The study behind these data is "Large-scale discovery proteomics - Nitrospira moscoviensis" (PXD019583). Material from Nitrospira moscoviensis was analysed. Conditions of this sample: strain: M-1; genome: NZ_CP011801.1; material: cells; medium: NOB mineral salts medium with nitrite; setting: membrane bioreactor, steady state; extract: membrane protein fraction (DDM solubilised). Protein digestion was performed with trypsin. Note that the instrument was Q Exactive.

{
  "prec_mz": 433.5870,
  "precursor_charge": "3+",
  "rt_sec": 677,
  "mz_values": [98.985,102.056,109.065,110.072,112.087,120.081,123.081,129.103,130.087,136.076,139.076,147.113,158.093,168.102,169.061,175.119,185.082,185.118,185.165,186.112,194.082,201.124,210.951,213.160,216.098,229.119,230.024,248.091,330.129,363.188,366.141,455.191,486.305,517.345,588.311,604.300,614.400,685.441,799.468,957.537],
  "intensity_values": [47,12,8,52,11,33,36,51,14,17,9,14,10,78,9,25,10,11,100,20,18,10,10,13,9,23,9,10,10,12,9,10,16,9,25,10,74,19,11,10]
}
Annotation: 102.056: imm. E | 112.087: imm. R-NH3 | 129.103: y1-H2O | 130.087: y1-NH3 | 147.113: y1 | 185.165: a2 | 213.160: b2 | 517.345: y4 | 614.400: y5 | 685.441: y6 | 799.468: y7 | 957.537: y9
Candidate: LVEGTNAPTRLK
Confidence: very strong
Modified residues: none; Chemical formula: C56H99N17O18; Calculated mass: 1297.7354 Da; Bonds covered: 7 of 11; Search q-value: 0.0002; Protein match: Putative dihem cytochrome c (NITMOv2_3642, A0A0K2GGR8); Protein's organism: Nitrospira moscoviensis; Precursor neutral mass: 1297.739 Da; Residues whose order the peaks leave open: L1-V2, G4-T5, T9-L11